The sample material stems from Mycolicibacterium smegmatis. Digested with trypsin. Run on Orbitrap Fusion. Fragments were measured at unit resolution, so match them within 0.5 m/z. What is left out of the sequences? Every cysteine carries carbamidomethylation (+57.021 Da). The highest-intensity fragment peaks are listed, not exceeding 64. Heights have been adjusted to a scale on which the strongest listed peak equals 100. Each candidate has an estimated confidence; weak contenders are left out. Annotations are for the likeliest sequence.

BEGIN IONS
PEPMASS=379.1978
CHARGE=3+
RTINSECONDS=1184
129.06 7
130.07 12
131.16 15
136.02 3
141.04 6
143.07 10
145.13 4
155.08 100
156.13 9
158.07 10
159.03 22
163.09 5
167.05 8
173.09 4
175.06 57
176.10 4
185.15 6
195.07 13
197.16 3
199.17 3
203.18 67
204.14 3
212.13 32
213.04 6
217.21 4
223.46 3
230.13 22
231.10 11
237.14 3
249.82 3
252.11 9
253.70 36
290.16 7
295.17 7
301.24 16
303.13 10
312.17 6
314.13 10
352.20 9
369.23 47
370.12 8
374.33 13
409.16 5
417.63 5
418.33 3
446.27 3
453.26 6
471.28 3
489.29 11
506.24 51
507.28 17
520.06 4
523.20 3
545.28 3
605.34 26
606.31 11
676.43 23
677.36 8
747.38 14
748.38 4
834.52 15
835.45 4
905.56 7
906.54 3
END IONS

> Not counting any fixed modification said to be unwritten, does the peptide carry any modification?
No, nothing to report.

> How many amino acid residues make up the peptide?
11 residues long.

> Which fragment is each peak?
175.06 (y1) | 312.17 (y2) | 369.23 (y3) | 185.15 (y3²⁺) | 506.24 (y4) | 253.70 (y4²⁺) | 605.34 (y5) | 303.13 (y5²⁺) | 676.43 (y6) | 747.38 (y7) | 374.33 (y7²⁺) | 834.52 (y8) | 417.63 (y8²⁺) | 905.56 (y9) | 453.26 (y9²⁺) | 195.07 (b4²⁺) | 158.07 (y1-NH3) | 295.17 (y2-NH3) | 352.20 (y3-NH3) | 489.29 (y4-NH3) | 203.18 (a2) | 370.12 (y3+i) | 507.28 (y4+i) | 606.31 (y5+i) | 677.36 (y6+i) | 748.38 (y7+i) | 835.45 (y8+i) | 906.54 (y9+i)

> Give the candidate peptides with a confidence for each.
VMASAAVHGHR
Estimated confidence: almost certain, 99%

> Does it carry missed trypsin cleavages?
No site was missed.

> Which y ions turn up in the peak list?
y1, y2, y3, y4, y5, y6, y7, y8 and y9.

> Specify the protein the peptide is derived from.
Betaine-aldehyde dehydrogenase (MSMEI_1625, I7FYK1), residues 238 to 248; the same sequence is also encoded elsewhere (other genes: 1).